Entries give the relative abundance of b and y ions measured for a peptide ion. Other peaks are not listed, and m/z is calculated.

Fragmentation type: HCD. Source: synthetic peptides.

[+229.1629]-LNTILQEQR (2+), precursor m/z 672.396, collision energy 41
175.1190(70) "y1"
303.1775(86) "y2"
343.2543(37) "b1"
432.2201(8) "y3"
457.2972(44) "b2"
558.3448(100) "b3"
560.2787(10) "y4"
671.4290(61) "b4"
673.3628(14) "y5"
784.5130(29) "b5"
786.4468(9) "y6"
887.4945(8) "y7"
912.5716(10) "b6"
1001.5374(16) "y8"
1041.6141(3) "b7"

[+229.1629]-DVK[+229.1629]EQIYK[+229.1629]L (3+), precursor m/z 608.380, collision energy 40
132.1019(4) "y1"
345.1971(79) "b1"
401.2654(15) "b3++"
444.2656(30) "b2"
465.7867(54) "b4++"
489.3598(38) "y2"
529.8160(100) "b5++"
586.3580(55) "b6++"
652.4232(68) "y3"
667.8896(32) "b7++"
690.4368(12) "y7++"
739.9709(33) "y8++"
765.5072(27) "y4"
801.5234(6) "b3"
893.5658(18) "y5"
930.5660(11) "b4"
1022.6083(13) "y6"
1058.6246(18) "b5"
1171.7087(7) "b6"

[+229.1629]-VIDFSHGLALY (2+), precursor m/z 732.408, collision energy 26
295.1652(2) "y2"
464.7581(4) "b6++"
493.2689(27) "b7++"
536.3079(4) "y5"
549.8109(35) "b8++"
557.3496(4) "b3"
585.3295(100) "b9++"
641.8715(39) "b10++"
673.3668(2) "y6"
704.4180(1) "b4"
791.4501(5) "b5"
907.4672(2) "y8"
928.5090(5) "b6"
985.5305(2) "b7"
1098.6145(1) "b8"

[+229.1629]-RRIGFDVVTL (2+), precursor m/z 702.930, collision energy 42
132.1019(3) "y1"
233.1496(9) "y2"
386.2713(2) "b1"
430.2768(8) "b5++"
487.7903(100) "b6++"
537.3245(10) "b7++"
586.8587(4) "b8++"
637.3826(2) "b9++"
974.5733(2) "b6"

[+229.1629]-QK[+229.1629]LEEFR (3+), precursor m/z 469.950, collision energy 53
120.0811(100) "imm(F)"
175.1190(85) "y1"
322.1874(53) "y2"
414.7890(6) "b3++"
451.2299(7) "y3"
479.3103(5) "b4++"
580.2725(3) "y4"
693.3566(4) "y5"

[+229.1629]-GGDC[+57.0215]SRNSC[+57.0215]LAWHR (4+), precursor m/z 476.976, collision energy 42
175.1190(100) "y1"
249.6322(4) "y3++"
312.1779(51) "y2"
344.2131(17) "b2"
431.7056(24) "b6++"
459.2401(53) "b3"
488.7271(30) "b7++"
498.2572(58) "y3"
532.2430(46) "b8++"
569.2943(59) "y4"
612.2584(44) "b9++"
619.2708(8) "b4"
668.8004(9) "b10++"
682.3784(9) "y5"
706.3027(9) "b5"